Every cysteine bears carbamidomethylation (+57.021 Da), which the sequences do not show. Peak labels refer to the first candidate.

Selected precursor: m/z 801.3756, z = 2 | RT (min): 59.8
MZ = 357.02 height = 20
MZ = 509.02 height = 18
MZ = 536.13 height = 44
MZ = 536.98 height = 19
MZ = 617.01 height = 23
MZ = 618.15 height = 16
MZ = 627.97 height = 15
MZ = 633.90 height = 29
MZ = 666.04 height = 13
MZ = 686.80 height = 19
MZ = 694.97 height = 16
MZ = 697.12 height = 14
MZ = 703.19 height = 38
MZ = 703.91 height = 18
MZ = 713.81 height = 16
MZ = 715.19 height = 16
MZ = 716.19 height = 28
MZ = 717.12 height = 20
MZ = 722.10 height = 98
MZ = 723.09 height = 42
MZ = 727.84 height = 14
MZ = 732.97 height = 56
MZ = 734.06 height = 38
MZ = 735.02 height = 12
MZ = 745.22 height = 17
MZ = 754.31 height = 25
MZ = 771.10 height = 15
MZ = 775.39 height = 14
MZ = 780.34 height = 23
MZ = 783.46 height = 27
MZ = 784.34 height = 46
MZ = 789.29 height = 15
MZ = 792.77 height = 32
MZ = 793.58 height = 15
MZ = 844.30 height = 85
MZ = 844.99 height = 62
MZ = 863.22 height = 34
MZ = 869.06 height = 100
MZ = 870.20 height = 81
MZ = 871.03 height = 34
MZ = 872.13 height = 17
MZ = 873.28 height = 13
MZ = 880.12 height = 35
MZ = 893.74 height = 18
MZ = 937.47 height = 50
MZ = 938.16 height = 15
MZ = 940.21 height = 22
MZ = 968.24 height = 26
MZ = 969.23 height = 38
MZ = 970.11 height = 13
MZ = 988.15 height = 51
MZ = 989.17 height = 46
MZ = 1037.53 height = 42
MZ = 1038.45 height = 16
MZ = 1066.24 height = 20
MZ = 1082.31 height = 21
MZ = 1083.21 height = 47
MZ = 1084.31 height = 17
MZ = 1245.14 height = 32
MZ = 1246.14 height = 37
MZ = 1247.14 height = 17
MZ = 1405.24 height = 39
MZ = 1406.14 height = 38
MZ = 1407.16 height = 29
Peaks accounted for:
357.02	b3
536.13	y4
536.98	y4 isotope
617.01	b5-NH3
633.90	b5
703.19	y11++
722.10	y6
723.09	y6 isotope
732.97	b6
869.06	y7
880.12	b7
968.24	y8
1066.24	b9
1082.31	y9
1245.14	y10
1405.24	y11
1406.14	y11 isotope
Top hit: PVCYNVFGEFQNK
P(correct): 99%
Alternative assignments: nothing close
Elemental formula: C73H104N18O21S | Calculated monoisotopic mass: 1600.7344 Da | Mass error: +1.4 ppm | Residues the ladder does not order: P1-V2, G8-E9, F10-K13

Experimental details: Protein cleavage by trypsin. Ion dissociation was performed by CID. Fragment tolerance: 0.5 m/z.